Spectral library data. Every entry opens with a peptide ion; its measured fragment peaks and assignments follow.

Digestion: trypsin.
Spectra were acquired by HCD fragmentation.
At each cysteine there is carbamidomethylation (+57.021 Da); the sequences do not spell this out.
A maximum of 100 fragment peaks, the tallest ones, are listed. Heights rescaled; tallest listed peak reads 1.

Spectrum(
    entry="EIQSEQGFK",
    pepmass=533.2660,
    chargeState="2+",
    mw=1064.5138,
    msms=[(74.06, 0.023), (77.26, 0.034), (84.04, 0.017), (84.05, 0.472, "imm. E-H2O"), (84.08, 0.108, "imm. K-NH3"), (86.09, 0.020), (86.10, 0.437, "imm. L/I"), (89.60, 0.017), (101.07, 0.754, "imm. Q"), (102.05, 0.016), (102.06, 0.167, "a1"), (120.08, 0.083, "imm. F"), (120.09, 0.012), (129.07, 0.263), (129.10, 0.150, "y1-H2O"), (130.05, 0.028), (130.09, 0.116, "y1-NH3"), (131.12, 0.018), (136.08, 0.023), (141.07, 0.017), (145.10, 0.109), (147.08, 0.016), (147.11, 0.211, "y1"), (169.13, 0.019), (170.09, 0.015), (170.12, 0.056), (171.08, 0.064), (173.09, 0.074), (177.10, 0.021), (181.06, 0.019), (186.09, 0.020, "internal QG"), (188.10, 0.016, "internal QS-CO"), (197.13, 0.859), (198.09, 0.060, "internal QS-H2O"), (199.07, 0.073, "internal SE-H2O"), (215.14, 1.000, "a2"), (216.10, 0.034, "internal QS"), (217.08, 0.025, "internal SE"), (225.12, 0.222, "b2-H2O"), (240.10, 0.035, "internal EQ-H2O"), (242.15, 0.052, "internal IQ"), (243.13, 0.068, "b2"), (244.13, 0.019), (258.11, 0.015, "internal EQ"), (270.14, 0.016), (273.16, 0.012), (276.17, 0.024, "y2-H2O"), (282.11, 0.012), (294.18, 0.122, "y2"), (296.14, 0.015, "y5-NH3^2"), (297.12, 0.025, "internal EQG-H2O"), (305.16, 0.015), (310.10, 0.030), (315.13, 0.014, "internal EQG"), (325.19, 0.013), (327.13, 0.039, "internal QSE-H2O"), (328.11, 0.021), (330.66, 0.013), (333.16, 0.033, "internal QGF"), (345.14, 0.064, "internal QSE"), (351.20, 0.276, "y3"), (353.18, 0.163, "b3-H2O"), (385.68, 0.016), (394.69, 0.027), (395.18, 0.012), (402.16, 0.046, "internal SEQG"), (403.20, 0.237, "y7-H2O^2"), (412.71, 0.015), (422.20, 0.032), (428.18, 0.012), (456.17, 0.034), (461.25, 0.056, "y4-H2O"), (462.24, 0.171, "y4-NH3"), (473.20, 0.012, "internal QSEQ"), (479.26, 0.156, "y4"), (495.19, 0.024), (496.18, 0.013), (512.21, 0.017), (513.19, 0.074), (521.23, 0.018), (531.22, 0.014), (549.23, 0.017), (573.27, 0.024), (590.30, 0.052, "y5-H2O"), (591.29, 0.016), (608.30, 0.114, "y5"), (631.29, 0.015), (659.28, 0.016), (661.35, 0.017), (677.31, 0.030), (678.31, 0.045, "y6-NH3"), (679.31, 0.014), (695.34, 0.591, "y6"), (695.46, 0.017), (788.36, 0.044), (789.35, 0.037), (805.38, 0.089, "y7-H2O"), (806.37, 0.336, "y7-NH3"), (823.40, 0.253, "y7"), (895.45, 0.051)]
)
Probability correct: 0.99

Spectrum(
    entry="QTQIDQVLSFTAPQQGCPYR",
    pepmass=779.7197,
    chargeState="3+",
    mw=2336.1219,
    msms=[(169.10, 0.026, "internal AP"), (171.11, 0.025), (173.13, 0.046, "internal LS-CO"), (175.12, 0.108, "y1"), (183.11, 0.046, "internal LS-H2O"), (185.09, 0.033), (185.17, 0.058, "internal VL-CO"), (187.14, 0.037), (197.13, 0.033), (199.18, 0.033), (201.12, 0.071, "internal LS"), (207.11, 0.091), (212.10, 0.041, "b2-H2O"), (213.16, 0.031, "internal VL"), (215.14, 0.044), (217.13, 0.104), (226.08, 0.033), (226.12, 0.103, "internal PQ"), (228.14, 0.040, "internal QV"), (230.11, 0.050, "b2"), (231.11, 0.056), (240.10, 0.044), (240.13, 0.027), (244.09, 0.089, "internal DQ"), (245.13, 0.067), (264.14, 0.027), (318.15, 0.160, "internal SFT-H2O"), (323.14, 0.100), (336.16, 0.029, "internal SFT"), (340.16, 0.029, "b3-H2O"), (341.15, 0.075, "b3-NH3"), (343.16, 0.046, "internal DQV"), (354.18, 0.036, "internal PQQ"), (357.18, 0.072, "internal QID"), (358.17, 0.051, "b3"), (359.17, 0.077), (407.21, 0.044), (418.21, 0.063, "y3-NH3"), (428.19, 0.026), (431.23, 0.031), (435.24, 0.119, "y3"), (445.70, 0.049), (446.21, 0.081), (454.23, 0.058, "b4-NH3"), (456.24, 0.041, "internal IDQV"), (494.72, 0.075, "y8-NH3^2"), (498.26, 0.034), (503.23, 0.214, "y8^2"), (538.75, 0.033, "y9^2"), (557.30, 0.028), (568.28, 0.042, "b5-H2O"), (569.26, 0.053, "b5-NH3"), (571.23, 0.032, "internal PQQGC"), (585.30, 0.033), (586.29, 0.047, "b5"), (595.27, 0.047, "y4"), (603.30, 0.026), (648.38, 0.027), (649.39, 0.026), (652.29, 0.172, "y5"), (672.84, 0.037), (685.35, 0.027), (696.34, 0.087, "b6-H2O"), (697.33, 0.066, "b6-NH3"), (714.34, 0.142, "b6"), (763.31, 0.041, "y6-NH3"), (768.39, 0.025), (795.40, 0.084, "b7-H2O"), (796.39, 0.119, "b7-NH3"), (798.43, 0.029), (810.40, 0.026), (813.41, 0.126, "b7"), (814.46, 0.265), (829.44, 0.037), (891.38, 0.055, "y7-NH3"), (908.38, 0.070), (909.47, 0.056, "b8-NH3"), (926.50, 0.034, "b8"), (945.51, 0.031), (977.50, 0.028), (988.44, 0.049, "y8-NH3"), (995.52, 0.056, "b9-H2O"), (1005.46, 1.000, "y8"), (1006.67, 0.035), (1013.53, 0.027, "b9"), (1016.54, 0.029), (1035.53, 0.031), (1047.51, 0.031), (1076.50, 0.123, "y9"), (1089.56, 0.026), (1113.59, 0.270), (1129.54, 0.049), (1177.55, 0.117, "y10"), (1200.62, 0.063), (1314.67, 0.074, "b12-H2O"), (1324.62, 0.047, "y11"), (1325.60, 0.030), (1326.62, 0.028), (1411.65, 0.069, "y12"), (1462.72, 0.026)]
)
Probability correct: 0.99

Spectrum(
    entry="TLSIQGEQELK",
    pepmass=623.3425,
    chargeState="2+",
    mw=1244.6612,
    msms=[(86.09, 0.045), (86.10, 0.790, "imm. L/I"), (87.06, 0.040), (101.07, 0.275, "imm. Q"), (102.06, 0.136, "imm. E"), (104.05, 0.067), (110.07, 0.283), (115.09, 0.060), (116.07, 0.047), (120.08, 0.177), (129.07, 0.051), (129.10, 0.223, "y1-H2O"), (130.09, 0.121, "y1-NH3"), (136.08, 0.110), (138.07, 0.040), (141.10, 0.035), (143.08, 0.042), (143.12, 0.069), (147.11, 0.241, "y1"), (155.08, 0.042), (157.13, 0.077), (159.11, 0.050), (161.09, 0.037), (169.10, 0.087), (169.13, 0.046), (171.11, 0.039), (173.09, 0.038), (173.13, 0.256), (175.09, 0.040), (175.12, 0.168), (183.08, 0.045), (183.11, 0.049), (185.13, 0.036), (185.16, 0.043), (187.11, 0.038), (187.14, 1.000, "a2"), (189.09, 0.033), (197.13, 0.062, "b2-H2O"), (201.09, 0.062), (201.12, 0.194), (215.08, 0.033), (215.14, 0.357, "b2"), (217.13, 0.207), (223.16, 0.063), (225.04, 0.040), (229.12, 0.066), (232.11, 0.418), (234.14, 0.106), (239.09, 0.074), (240.14, 0.036), (242.15, 0.059), (243.13, 0.156), (245.13, 0.117), (251.15, 0.048), (258.11, 0.042), (260.11, 0.280), (260.20, 0.046, "y2"), (277.12, 0.092), (284.16, 0.180, "b3-H2O"), (302.17, 0.153, "b3"), (310.18, 0.034), (311.13, 0.065), (315.13, 0.050, "internal QGE"), (316.16, 0.078), (342.20, 0.062), (347.23, 0.059), (407.20, 0.043, "y7-H2O^2"), (438.21, 0.108), (446.24, 0.084), (503.29, 0.070), (509.24, 0.039), (517.30, 0.058, "y4"), (529.34, 0.044), (530.28, 0.136), (545.31, 0.046), (555.21, 0.042), (605.33, 0.049), (673.36, 0.116), (690.31, 0.093), (694.28, 0.073), (703.36, 0.241, "y6"), (732.40, 0.039), (744.40, 0.143), (757.46, 0.032), (772.35, 0.034), (778.34, 0.047), (793.35, 0.075), (803.38, 0.067), (804.40, 0.032), (813.42, 0.040, "y7-H2O"), (814.40, 0.151, "y7-NH3"), (815.43, 0.251), (831.42, 0.154, "y7"), (875.40, 0.439), (906.43, 0.035), (944.51, 0.099, "y8"), (962.51, 0.129), (988.49, 0.106), (1031.54, 0.320, "y9"), (1059.56, 0.138)]
)
Probability correct: 0.99